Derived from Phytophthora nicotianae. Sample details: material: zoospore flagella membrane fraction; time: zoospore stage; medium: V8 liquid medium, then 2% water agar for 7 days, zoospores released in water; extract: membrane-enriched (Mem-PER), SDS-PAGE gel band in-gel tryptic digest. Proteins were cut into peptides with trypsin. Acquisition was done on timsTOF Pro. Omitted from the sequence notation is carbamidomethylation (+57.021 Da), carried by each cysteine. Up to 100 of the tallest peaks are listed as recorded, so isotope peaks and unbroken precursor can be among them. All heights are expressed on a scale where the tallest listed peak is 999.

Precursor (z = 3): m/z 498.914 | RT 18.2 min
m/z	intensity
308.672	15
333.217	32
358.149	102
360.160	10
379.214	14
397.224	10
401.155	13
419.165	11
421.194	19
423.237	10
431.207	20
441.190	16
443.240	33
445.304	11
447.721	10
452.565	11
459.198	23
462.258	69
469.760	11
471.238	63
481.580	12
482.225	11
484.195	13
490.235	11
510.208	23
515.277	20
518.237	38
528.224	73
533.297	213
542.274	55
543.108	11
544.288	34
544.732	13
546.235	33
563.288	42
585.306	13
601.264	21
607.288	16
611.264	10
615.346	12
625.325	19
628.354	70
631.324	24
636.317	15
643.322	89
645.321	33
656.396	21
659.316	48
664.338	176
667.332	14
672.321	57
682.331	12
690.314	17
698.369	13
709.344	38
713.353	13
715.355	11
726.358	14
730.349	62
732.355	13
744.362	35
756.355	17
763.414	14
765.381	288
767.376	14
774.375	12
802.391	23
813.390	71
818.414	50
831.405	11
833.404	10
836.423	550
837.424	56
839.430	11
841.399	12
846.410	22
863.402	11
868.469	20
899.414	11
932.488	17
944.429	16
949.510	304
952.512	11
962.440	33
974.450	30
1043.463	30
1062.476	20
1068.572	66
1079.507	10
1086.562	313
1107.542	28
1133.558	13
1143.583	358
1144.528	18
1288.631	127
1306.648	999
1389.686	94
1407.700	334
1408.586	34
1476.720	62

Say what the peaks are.
333.22 y3 +SVK, 462.26 y4 +E, 533.30 y5 +A, 664.34 y6 +M, 765.38 y7 +T, 836.42 y8 +A, 949.51 y9 +I, 1086.56 y10 +H, 1143.58 y11 +G, 1306.65 y12 +Y, 1407.70 y13 +T, 546.24 b5, 659.32 b6 +I, 730.35 b7 +A, 831.41 b8 +T, 962.44 b9 +M, 515.28 y5-H2O, 818.41 y8-H2O, 932.49 y9-NH3, 1068.57 y10-H2O, 563.29 y11-H2O++, 1288.63 y12-H2O, 645.32 y12-NH3++, 1389.69 y13-H2O, 528.22 b5-H2O, 813.39 b8-H2O, 944.43 b9-H2O, 1144.53 b11-H2O, 518.24 a5, 631.32 a6, 423.24 internal HIAT, 459.20 internal TYGH, 471.24 internal YGHI, 837.42 y8 isotope

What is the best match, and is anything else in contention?
STYGHIATMAESVK
Probability: 99%

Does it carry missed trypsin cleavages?
No site was missed.

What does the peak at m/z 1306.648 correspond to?
The ion y12 gives the peak at m/z 1306.648; it corresponds to the last 12 residues (YGHIATMAESVK), charge 1+.

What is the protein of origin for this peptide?
Flavoprotein YCP4 (AM587_10016626, A0A0W8D2L9), residues 669 to 682 (not unique: other genes encoding it, 2).